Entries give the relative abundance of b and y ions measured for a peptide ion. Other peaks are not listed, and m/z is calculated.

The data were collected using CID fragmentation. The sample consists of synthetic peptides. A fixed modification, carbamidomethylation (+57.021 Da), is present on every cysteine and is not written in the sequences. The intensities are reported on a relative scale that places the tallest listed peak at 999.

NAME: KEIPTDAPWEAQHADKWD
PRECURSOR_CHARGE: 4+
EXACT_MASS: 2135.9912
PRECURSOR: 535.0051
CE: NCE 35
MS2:
(1167.568 1) b10
(1099.480 1) y9
(1038.526 1) b9
(1002.484 1) b17++
(970.438 1) y8
(940.434 10) y16++
(909.444 1) b16++
(899.401 3) y7
(852.446 6) b8
(845.397 5) b15++
(835.366 4) y14++
(784.842 50) y13++
(771.342 7) y6
(755.393 183) b7
(752.365 8) b13++
(727.328 48) y12++
(691.810 727) y11++
(684.356 147) b6
(683.836 15) b12++
(670.306 57) y17+++
(668.659 73) b17+++
(643.283 224) y10++
(634.283 15) y5
(627.292 14) y16+++
(606.632 9) b16+++
(589.597 49) y15+++
(584.288 34) b10++
(569.329 17) b5
(563.246 8) y4
(557.246 7) y14+++
(550.244 68) y9++
(523.564 49) y13+++
(519.766 50) b9++
(501.912 21) b13+++
(485.723 148) y8++
(485.221 148) y12+++
(468.282 94) b4
(461.542 999) y11+++
(450.204 13) y7++
(448.219 10) y3
(429.191 11) y10+++
(426.727 38) b8++
(386.175 13) y6++
(378.200 129) b7++
(371.229 64) b3
(367.165 7) y9+++
(342.682 29) b6++
(324.151 5) y8+++
(320.124 5) y2
(300.472 1) y7+++
(285.168 10) b5++
(282.127 3) y4++
(258.145 8) b2
(186.118 1) b3++

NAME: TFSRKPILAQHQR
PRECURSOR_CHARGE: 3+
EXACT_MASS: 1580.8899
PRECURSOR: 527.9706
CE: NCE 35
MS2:
(1279.727 1) b11
(1142.668 22) b10
(1090.648 6) y9
(1014.609 33) b9
(962.553 27) y8
(943.572 53) b8
(865.500 31) y7
(830.488 129) b7
(752.416 484) y6
(740.928 137) y12++
(717.404 33) b6
(704.396 209) b12++
(667.394 979) y11++
(640.367 578) b11++
(639.332 999) y5
(623.878 51) y10++
(620.352 187) b5
(571.838 82) b10++
(568.295 551) y4
(545.828 24) y9++
(507.808 268) b9++
(492.257 124) b4
(481.780 179) y8++
(472.290 103) b8++
(440.236 533) y3
(433.254 20) y7++
(415.748 103) b7++
(376.712 203) y6++
(359.206 33) b6++
(336.155 13) b3
(320.170 80) y5++
(303.178 206) y2
(249.123 159) b2
(220.622 55) y3++
(175.119 80) y1
(152.092 1) y2++

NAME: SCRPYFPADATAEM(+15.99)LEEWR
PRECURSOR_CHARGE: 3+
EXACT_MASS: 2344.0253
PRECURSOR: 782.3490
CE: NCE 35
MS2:
(1534.684 4) y13
(1466.637 7) b13
(1337.594 60) b12
(1266.557 73) b11
(1251.567 40) y10
(1180.530 138) y9
(1165.510 87) b10
(1094.472 87) b9
(1085.964 999) b18++
(1079.483 230) y8
(1008.445 350) y7
(992.924 483) b17++
(979.445 188) b8
(928.403 908) b16++
(922.912 42) y15++
(908.408 60) b7
(879.403 195) y6
(863.882 614) b15++
(841.380 59) y14++
(811.356 249) b6
(807.340 207) b14++
(767.846 343) y13++
(733.822 334) b13++
(732.367 253) y5
(719.319 137) y12++
(683.801 72) y11++
(669.301 407) b12++
(664.287 54) b5
(633.782 479) b11++
(626.287 230) y10++
(619.283 518) y4
(590.769 78) y9++
(583.258 279) b10++
(547.740 35) b9++
(540.245 84) y8++
(504.726 81) y7++
(501.224 15) b4
(490.241 598) y3
(490.226 598) b8++
(454.708 43) b7++
(440.205 31) y6++
(406.181 58) b6++
(404.171 37) b3
(361.198 429) y2
(310.145 36) y4++
(251.116 10) b4++
(248.070 32) b2

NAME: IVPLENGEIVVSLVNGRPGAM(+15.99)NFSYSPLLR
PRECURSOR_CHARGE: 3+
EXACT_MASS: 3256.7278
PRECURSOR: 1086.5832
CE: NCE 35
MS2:
(1795.891 25) y16
(1790.017 189) b17
(1633.916 52) b16
(1576.895 78) b15
(1468.725 282) y13
(1418.227 225) y26++
(1380.705 47) b26++
(1371.673 88) y12
(1296.684 347) y24++
(1163.667 183) b11
(1147.110 320) y21++
(1064.599 606) b10
(1048.041 999) y19++
(1004.525 235) y18++
(982.536 305) y8
(972.549 167) b19++
(965.530 109) b9
(947.983 615) y17++
(898.449 171) y16++
(895.512 574) b17++
(852.446 138) b8
(841.428 153) y15++
(835.467 101) y7
(812.917 108) y14++
(734.866 445) y13++
(686.340 197) y12++
(657.829 100) y11++
(622.311 40) y10++
(585.372 82) y5
(552.339 56) b5
(498.340 237) y4
(423.297 40) b4
(401.287 87) y3

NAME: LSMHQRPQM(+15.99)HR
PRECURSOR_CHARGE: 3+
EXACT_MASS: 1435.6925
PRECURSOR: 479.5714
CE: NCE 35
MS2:
(753.382 16) b6
(684.325 112) y5
(662.312 450) y10++
(631.798 326) b10++
(618.795 647) y9++
(597.281 82) b5
(587.272 190) y4
(563.268 31) b9++
(553.275 999) y8++
(489.751 46) b8++
(484.746 58) y7++
(425.721 106) b7++
(420.716 370) y6++
(377.195 78) b6++
(342.666 37) y5++
(332.164 60) b3
(312.178 62) y2
(294.140 11) y4++
(235.115 14) b4++
(230.110 8) y3++
(201.123 99) b2
(175.119 144) y1

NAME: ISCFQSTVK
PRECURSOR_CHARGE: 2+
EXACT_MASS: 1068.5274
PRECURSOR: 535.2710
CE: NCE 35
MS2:
(956.451 4) y8
(923.429 154) b8
(869.419 2) y7
(824.361 230) b7
(723.313 999) b6
(709.388 25) y6
(435.213 16) y7++
(434.261 20) y4
(361.154 66) b3
(355.198 13) y6++
(347.229 605) y3
(246.181 65) y2
(201.123 42) b2

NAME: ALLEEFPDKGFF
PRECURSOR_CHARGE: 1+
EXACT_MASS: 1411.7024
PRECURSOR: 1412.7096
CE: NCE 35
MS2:
(1341.672 12) y11
(1247.631 710) b11
(1228.589 114) y10
(1115.504 130) y9
(1100.562 292) b10
(1043.541 71) b9
(986.462 117) y8
(915.446 26) b8
(857.419 493) y7
(800.419 18) b7
(710.351 999) y6
(703.366 155) b6
(613.298 37) y5
(556.298 64) b5
(498.271 128) y4
(427.255 6) b4

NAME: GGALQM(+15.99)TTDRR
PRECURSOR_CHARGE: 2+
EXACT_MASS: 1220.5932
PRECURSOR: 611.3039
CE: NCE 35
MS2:
(1107.557 3) y9
(1047.489 54) b10
(923.436 5) y7
(891.388 619) b9
(795.378 12) y6
(776.361 26) b8
(675.313 42) b7
(648.342 15) y5
(582.793 35) y10++
(574.265 73) b6
(554.282 69) y9++
(547.295 53) y4
(518.764 44) y8++
(462.222 24) y7++
(446.247 23) y3
(427.230 69) b5
(331.220 999) y2
(299.171 38) b4
(186.087 13) b3
(175.119 104) y1